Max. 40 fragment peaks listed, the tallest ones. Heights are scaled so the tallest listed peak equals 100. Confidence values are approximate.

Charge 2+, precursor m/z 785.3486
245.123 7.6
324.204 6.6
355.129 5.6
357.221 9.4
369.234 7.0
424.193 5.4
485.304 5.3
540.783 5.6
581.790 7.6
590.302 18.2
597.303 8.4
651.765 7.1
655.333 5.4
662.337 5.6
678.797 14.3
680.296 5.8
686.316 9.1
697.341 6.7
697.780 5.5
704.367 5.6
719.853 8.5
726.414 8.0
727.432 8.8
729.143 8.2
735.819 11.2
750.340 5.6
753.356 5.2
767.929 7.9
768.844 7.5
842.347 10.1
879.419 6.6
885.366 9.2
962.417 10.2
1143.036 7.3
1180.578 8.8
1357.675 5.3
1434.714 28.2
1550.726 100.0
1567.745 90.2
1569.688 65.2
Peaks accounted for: 324.204: b3-H2O, 678.797: y11^2, 686.316: b6, 735.819: y12^2, 962.417: b8, 1569.688: p
Putative IDs: {"VNKDNDEFMESNK": 0.90}
Mods: none
Mass error: +3.2 ppm
Intensity explained: 21%
Bonds covered: 4 of 12
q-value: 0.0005

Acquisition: Peptides were produced with trypsin as the protease.